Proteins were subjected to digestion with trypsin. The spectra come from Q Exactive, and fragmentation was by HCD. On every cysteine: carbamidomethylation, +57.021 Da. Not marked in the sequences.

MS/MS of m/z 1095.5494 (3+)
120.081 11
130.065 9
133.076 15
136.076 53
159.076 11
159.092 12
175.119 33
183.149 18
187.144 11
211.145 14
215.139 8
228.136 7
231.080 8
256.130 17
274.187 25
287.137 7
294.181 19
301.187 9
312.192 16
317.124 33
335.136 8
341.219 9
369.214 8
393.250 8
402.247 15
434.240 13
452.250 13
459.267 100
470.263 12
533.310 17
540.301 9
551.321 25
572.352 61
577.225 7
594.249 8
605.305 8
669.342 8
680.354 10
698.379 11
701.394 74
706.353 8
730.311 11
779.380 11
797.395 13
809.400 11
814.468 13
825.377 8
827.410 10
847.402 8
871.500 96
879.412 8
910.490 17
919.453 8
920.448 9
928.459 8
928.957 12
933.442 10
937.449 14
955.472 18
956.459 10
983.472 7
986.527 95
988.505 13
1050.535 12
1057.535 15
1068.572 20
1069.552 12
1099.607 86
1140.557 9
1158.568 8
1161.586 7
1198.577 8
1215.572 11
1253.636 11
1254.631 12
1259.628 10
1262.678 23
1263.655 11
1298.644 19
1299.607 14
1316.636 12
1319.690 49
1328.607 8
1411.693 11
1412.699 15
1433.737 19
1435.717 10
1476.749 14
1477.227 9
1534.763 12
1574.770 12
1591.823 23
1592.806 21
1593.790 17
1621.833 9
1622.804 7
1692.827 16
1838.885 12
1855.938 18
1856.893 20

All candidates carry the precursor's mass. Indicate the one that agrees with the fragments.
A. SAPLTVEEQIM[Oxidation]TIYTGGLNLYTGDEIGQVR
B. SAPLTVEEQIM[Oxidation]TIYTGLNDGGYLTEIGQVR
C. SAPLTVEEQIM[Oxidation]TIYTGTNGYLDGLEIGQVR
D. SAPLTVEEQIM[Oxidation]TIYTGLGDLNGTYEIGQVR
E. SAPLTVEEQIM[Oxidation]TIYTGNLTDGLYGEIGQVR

The answer is C.

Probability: 0.99
Annotation: 175.119 (y1), 274.187 (y2), 402.247 (y3), 459.267 (y4), 572.352 (y5), 701.394 (y6), 814.468 (y7), 871.500 (y8), 986.527 (y9), 1099.607 (y10), 1262.678 (y11), 1319.690 (y12), 1433.737 (y13), 1534.763 (y14), 1591.823 (y15), 1692.827 (y16), 1855.938 (y17), 928.459 (y17^2), 159.076 (b2), 256.130 (b3), 369.214 (b4), 470.263 (b5), 698.379 (b7), 827.410 (b8), 955.472 (b9), 1068.572 (b10), 1215.572 (b11), 1316.636 (b12), 1592.806 (b14), 1838.885 (y17-17), 919.453 (y17-18^2), 452.250 (b5-18), 551.321 (b6-18), 680.354 (b7-18), 809.400 (b8-18), 937.449 (b9-18), 1050.535 (b10-18), 1198.577 (b11-17), 1298.644 (b12-18), 1299.607 (b12-17), 1411.693 (b13-18), 1412.699 (b13-17), 1574.770 (b14-18), 228.136 (a3), 341.219 (a4), 183.149 (PL-28 internal), 187.144 (LT-28 internal), 211.145 (PL internal), 215.139 (LT internal), 294.181 (PLT-18 internal), 312.192 (PLT internal), 335.136 (NGY internal), 540.301 (PLTVE internal), 669.342 (PLTVEE internal), 136.076 (immonium Y), 928.957 (y17^2 M+1)